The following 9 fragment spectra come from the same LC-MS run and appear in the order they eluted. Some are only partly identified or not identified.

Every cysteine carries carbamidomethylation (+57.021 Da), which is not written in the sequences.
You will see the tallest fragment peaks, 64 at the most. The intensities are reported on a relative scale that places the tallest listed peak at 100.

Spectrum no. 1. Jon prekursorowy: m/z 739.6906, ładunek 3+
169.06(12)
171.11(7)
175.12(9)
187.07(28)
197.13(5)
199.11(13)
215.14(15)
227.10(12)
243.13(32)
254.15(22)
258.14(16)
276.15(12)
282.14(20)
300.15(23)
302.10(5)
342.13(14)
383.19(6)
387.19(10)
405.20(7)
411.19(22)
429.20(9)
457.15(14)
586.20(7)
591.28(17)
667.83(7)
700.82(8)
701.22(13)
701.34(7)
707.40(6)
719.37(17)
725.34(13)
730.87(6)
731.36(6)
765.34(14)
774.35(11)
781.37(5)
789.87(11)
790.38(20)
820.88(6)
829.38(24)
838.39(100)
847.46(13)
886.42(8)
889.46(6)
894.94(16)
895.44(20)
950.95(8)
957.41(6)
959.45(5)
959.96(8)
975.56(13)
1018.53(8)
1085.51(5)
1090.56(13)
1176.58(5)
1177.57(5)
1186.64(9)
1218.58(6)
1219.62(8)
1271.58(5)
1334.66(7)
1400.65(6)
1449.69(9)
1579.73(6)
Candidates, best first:
- EAVELEPDVQHGIEEVMHR | more likely than not
- EAVELPEDVQHGIEEVMHR | less likely
These differ by one swap of neighbours.
Fragment matches for the leading candidate: 175.12 is y_1; 282.14 is b_3-H2O; 300.15 is b_3; 342.13 is EPD internal; 411.19 is b_4-H2O; 429.20 is b_4; 667.83 is y_11^2+; 725.34 is y_12^2+; 829.38 is b_15-H2O^2+; 838.39 is b_15^2+; 886.42 is y_15-NH3^2+; 894.94 is y_15^2+; 895.44 is y_7-H2O; 950.95 is y_16-NH3^2+; 1334.66 is y_11; 1449.69 is y_12

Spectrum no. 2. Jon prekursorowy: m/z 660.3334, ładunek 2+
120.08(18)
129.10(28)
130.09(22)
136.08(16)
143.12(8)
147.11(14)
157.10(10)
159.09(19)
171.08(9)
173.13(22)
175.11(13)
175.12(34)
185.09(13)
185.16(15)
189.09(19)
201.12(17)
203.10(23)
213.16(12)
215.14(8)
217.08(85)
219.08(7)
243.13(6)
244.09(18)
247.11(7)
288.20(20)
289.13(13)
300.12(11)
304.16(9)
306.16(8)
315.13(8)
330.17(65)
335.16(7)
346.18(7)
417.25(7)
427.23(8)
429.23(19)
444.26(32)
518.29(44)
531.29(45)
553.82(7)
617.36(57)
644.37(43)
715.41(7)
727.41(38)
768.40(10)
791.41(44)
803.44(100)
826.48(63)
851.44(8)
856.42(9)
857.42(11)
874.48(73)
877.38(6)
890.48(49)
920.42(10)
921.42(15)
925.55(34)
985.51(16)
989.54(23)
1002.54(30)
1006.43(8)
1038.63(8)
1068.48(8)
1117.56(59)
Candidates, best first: none found

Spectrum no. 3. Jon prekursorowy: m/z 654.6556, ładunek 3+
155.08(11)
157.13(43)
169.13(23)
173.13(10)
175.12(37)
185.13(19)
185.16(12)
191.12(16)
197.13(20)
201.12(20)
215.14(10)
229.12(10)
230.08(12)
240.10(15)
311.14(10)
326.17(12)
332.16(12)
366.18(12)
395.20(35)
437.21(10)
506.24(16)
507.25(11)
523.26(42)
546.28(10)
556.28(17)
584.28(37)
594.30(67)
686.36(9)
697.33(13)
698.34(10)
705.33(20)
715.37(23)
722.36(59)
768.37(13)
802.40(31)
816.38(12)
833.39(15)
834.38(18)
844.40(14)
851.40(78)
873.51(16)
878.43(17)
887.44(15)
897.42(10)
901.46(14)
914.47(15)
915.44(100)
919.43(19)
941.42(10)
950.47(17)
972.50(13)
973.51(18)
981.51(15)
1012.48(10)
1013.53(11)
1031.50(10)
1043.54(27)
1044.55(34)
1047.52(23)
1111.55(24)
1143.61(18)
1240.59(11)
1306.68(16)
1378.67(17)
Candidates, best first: no reliable match

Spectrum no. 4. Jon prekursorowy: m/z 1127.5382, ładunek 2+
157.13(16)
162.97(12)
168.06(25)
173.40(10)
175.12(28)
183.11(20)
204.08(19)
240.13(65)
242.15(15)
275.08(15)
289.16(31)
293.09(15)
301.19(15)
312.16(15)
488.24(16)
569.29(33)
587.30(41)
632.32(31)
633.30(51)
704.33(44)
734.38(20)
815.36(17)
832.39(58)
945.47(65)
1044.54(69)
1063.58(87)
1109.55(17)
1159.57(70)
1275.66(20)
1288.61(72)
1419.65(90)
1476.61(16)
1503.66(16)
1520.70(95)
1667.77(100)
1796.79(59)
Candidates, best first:
- VVEKEFN[Deamidated]MDDVIQASQENR selected as M+2 | about even
- VVEKEFNMDDVIQASQENR selected as M+3 | less likely
The 1 Da shift has two readings: isotope or deamidation.
Fragment matches for the leading candidate: 175.12 is y_1; 289.16 is y_2; 633.30 is y_5; 704.33 is y_6; 815.36 is y_7-NH3; 832.39 is y_7; 945.47 is y_8; 1044.54 is y_9; 1159.57 is y_10

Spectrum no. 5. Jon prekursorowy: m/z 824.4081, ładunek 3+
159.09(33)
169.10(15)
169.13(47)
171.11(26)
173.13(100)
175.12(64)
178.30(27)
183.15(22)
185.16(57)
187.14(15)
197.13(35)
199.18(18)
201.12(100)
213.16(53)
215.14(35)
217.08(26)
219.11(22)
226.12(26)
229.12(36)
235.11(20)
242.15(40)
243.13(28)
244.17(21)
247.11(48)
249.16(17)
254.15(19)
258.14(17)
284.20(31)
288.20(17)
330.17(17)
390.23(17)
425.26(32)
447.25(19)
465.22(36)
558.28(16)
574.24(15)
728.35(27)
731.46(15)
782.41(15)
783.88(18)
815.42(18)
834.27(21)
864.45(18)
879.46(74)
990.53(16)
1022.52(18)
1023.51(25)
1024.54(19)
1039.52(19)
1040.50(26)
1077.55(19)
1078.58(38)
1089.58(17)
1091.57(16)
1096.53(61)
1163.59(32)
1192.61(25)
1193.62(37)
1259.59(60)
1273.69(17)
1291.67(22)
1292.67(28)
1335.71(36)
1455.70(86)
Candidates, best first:
- SLLDESELQPVYGCPLEDHLR selected as M+1 | almost certain
Cleavages seen: 11 of 20
Order not shown by the fragments: S1-L2, L3-E5, S6-Q9, P10-V11, L16-D18
Fragment matches: 173.13 is a_2; 175.12 is y_1; 201.12 is b_2; 288.20 is y_2; 425.26 is y_3; 558.28 is b_5; 728.35 is y_12^2+; 782.41 is y_6; 783.88 is y_13-NH3^2+; 879.46 is y_7; 1039.52 is y_8; 1096.53 is y_9; 1193.62 is b_11-H2O; 1259.59 is y_10; 1455.70 is y_12

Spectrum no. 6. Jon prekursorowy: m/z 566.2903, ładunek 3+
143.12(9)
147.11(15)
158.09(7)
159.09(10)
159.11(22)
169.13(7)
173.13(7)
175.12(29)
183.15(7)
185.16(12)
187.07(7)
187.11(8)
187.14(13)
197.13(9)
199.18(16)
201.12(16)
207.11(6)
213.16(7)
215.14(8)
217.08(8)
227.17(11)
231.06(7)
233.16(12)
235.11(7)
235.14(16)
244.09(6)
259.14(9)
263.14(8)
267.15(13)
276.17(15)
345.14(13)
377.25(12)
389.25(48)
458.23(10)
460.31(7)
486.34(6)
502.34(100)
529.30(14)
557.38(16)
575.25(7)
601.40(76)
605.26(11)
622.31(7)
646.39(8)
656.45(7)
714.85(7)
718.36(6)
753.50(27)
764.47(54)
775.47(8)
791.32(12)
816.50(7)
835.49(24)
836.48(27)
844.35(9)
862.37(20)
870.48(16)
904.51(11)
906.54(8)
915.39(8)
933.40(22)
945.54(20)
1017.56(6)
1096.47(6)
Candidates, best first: not identified

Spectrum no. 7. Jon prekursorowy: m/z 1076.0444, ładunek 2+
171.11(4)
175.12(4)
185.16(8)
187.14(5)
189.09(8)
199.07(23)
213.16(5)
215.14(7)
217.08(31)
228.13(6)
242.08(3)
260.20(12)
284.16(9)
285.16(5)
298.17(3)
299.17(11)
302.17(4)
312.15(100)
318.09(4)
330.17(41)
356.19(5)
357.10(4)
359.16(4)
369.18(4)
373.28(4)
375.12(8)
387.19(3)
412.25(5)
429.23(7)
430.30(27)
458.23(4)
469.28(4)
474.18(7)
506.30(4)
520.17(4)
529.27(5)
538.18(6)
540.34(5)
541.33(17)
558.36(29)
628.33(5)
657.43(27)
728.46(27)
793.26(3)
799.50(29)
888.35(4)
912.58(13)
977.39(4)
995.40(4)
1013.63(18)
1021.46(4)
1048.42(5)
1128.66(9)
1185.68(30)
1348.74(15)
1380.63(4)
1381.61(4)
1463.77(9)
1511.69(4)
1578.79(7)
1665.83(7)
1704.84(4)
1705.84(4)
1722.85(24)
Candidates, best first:
- N[Deamidated]TLVGSDDYGDTLAAVQGLLK | almost certain
Cleavages seen: 18 of 20
Order not shown by the fragments: N1-T2, L20-K21
Fragment matches: 171.11 is AV internal; 185.16 is LV-CO internal; 187.14 is TL-CO internal; 189.09 is a_2; 199.07 is b_2-H2O; 213.16 is LV internal; 215.14 is TL internal; 217.08 is b_2; 228.13 is VQ internal; 260.20 is y_2; 285.16 is VQG internal; 299.17 is AVQ internal; 302.17 is a_3; 312.15 is b_3-H2O; 318.09 is SDD internal; 330.17 is b_3; 356.19 is AVQG internal; 359.16 is VGSD internal; 373.28 is y_3; 375.12 is GSDD internal; 387.19 is GDTL internal; 412.25 is QGLL internal; 429.23 is b_4; 430.30 is y_4; 541.33 is y_5-NH3; 558.36 is y_5; 657.43 is y_6; 728.46 is y_7; 799.50 is y_8; 912.58 is y_9; 1013.63 is y_10; 1128.66 is y_11; 1185.68 is y_12; 1348.74 is y_13; 1463.77 is y_14; 1578.79 is y_15; 1665.83 is y_16; 1704.84 is y_17-H2O; 1705.84 is y_17-NH3; 1722.85 is y_17

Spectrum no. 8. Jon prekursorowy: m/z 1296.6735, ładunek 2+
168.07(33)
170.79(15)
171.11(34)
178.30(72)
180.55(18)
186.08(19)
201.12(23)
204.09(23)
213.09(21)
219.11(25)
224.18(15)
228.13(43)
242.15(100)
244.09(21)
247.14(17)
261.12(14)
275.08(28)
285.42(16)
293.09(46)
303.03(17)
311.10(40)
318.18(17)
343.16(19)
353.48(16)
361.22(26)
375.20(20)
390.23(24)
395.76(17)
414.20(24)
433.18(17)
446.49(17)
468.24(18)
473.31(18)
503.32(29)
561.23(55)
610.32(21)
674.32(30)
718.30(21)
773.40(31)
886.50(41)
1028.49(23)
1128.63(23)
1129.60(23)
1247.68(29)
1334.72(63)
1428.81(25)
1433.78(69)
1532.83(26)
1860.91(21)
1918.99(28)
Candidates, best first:
- ADVQM[Oxidation]ISGELVVSGLDSATSLITAAK | highly likely
Cleavages seen: 9 of 25
Order not shown by the fragments: A1-Q4, S7-L10, G14-L21, T23-K26
Fragment matches: 201.12 is y_2-NH3; 343.16 is DVQ internal; 390.23 is y_4; 414.20 is b_4; 503.32 is y_5; 561.23 is b_5; 674.32 is b_6; 1247.68 is y_13; 1334.72 is y_14; 1433.78 is y_15; 1532.83 is y_16

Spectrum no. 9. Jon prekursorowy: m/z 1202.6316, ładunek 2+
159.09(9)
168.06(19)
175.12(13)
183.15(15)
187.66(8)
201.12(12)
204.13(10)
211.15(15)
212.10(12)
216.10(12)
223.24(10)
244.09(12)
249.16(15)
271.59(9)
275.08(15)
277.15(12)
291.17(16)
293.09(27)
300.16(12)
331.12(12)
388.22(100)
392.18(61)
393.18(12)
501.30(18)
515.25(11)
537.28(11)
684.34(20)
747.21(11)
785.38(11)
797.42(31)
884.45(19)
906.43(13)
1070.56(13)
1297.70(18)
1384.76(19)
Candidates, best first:
- IYDLSQDALSPLYYFLLPSGK selected as M+1 | highly likely
Cleavages seen: 9 of 20
Order not shown by the fragments: I1-Y2, L4-A8, P11-L16, G20-K21
Fragment matches: 183.15 is PL-CO internal; 201.12 is LS internal; 204.13 is y_2; 211.15 is PL internal; 216.10 is SQ internal; 244.09 is QD internal; 249.16 is a_2; 277.15 is b_2; 291.17 is y_3; 300.16 is DAL internal; 331.12 is SQD internal; 388.22 is y_4; 392.18 is b_3; 501.30 is y_5; 684.34 is PLYYF internal; 797.42 is PLYYFL internal; 906.43 is b_8; 1070.56 is y_9-NH3; 1297.70 is y_11; 1384.76 is y_12

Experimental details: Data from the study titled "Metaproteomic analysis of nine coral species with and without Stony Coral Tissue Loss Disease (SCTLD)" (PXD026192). The sample: organism: Meandrina meandrites; material: coral nubbin (tissue with skeleton). Enzyme used for proteolysis: trypsin. Instrument for these spectra: Orbitrap Fusion Lumos.